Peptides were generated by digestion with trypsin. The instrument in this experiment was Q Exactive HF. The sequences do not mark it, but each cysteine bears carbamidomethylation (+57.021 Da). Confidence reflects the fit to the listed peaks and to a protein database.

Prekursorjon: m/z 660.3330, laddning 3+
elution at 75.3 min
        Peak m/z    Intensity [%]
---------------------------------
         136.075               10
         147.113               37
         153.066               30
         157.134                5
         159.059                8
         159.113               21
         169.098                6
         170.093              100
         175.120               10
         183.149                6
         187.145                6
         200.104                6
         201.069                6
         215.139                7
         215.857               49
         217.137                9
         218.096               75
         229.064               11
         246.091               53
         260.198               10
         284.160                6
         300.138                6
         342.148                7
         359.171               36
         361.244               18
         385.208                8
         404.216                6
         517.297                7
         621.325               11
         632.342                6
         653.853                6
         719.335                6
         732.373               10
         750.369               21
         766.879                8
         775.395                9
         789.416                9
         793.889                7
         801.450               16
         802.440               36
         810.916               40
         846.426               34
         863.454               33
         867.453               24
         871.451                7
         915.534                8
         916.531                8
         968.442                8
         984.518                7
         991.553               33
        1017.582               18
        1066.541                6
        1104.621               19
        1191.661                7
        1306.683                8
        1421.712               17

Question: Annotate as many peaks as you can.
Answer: y_1 147.113, y_2 260.198, y_3 361.244, y_5 621.325, y_6 750.369, y_7 863.454, y_8 991.553, y_9 1104.621, y_10 1191.661, y_11 1306.683, y_11^2 653.853, y_12 1421.712, y_13^2 775.395, y_14^2 810.916, y_15^2 867.453, b_2 246.091, b_3 359.171, y_6-18 732.373, y_7-17 846.426, y_13-17^2 766.879, b_2-17 229.064, b_3-17 342.148, a_2 218.096, int. TI-28 187.145, int. AQ 200.104, int. TI 215.139

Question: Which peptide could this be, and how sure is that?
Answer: NMLAQDDSLKIEMETIK (confident, 99%)

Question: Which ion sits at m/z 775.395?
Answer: Assignment for m/z 775.395: y_13^2, i.e. the last 13 residues (QDDSLKIEMETIK), charge 2+.

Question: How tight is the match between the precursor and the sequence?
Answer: Computed m/z 660.3323, giving +1.0 ppm error.